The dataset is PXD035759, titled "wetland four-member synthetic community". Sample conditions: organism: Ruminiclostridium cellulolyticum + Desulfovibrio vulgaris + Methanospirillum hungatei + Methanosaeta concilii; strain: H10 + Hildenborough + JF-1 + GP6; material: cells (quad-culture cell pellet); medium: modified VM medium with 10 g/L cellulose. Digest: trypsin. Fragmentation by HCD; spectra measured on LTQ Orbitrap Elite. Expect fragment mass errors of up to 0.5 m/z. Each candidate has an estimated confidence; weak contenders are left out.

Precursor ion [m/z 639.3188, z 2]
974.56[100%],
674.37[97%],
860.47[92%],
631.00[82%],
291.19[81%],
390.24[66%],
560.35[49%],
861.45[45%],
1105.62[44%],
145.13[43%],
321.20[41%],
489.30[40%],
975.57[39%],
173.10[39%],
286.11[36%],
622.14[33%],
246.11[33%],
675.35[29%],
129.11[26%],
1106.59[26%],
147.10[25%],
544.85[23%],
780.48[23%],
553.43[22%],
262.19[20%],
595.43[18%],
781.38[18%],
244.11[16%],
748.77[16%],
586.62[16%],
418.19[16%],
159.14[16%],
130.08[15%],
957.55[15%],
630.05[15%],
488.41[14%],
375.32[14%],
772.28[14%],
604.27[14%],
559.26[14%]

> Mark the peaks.
- 147.10: y1 +K
- 291.19: y3 +GS
- 390.24: y4 +V
- 489.30: y5 +V
- 560.35: y6 +A
- 674.37: y7 +N
- 860.47: y8 +W
- 974.56: y9 +N
- 1105.62: y10 +M
- 553.43: y10²⁺
- 173.10: b2 +AT
- 418.19: b4 +MN
- 604.27: b5 +W
- 129.11: y1-H2O
- 957.55: y9-NH3
- 286.11: b3-H2O
- 772.28: b7-NH3
- 145.13: a2
- 159.14: immonium W
- 675.35: y7 iso1
- 861.45: y8 iso1
- 975.57: y9 iso1
- 1106.59: y10 iso1

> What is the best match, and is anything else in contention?
  ATMNWNAVVGSK (firm)

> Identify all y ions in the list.
y1, y3, y4, y5, y6, y7, y8, y9 and y10.

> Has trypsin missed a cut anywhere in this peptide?
None.

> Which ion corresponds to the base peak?
The peak at m/z 974.56 is the ion y9, which here means the last 9 residues (NWNAVVGSK), charge 1+.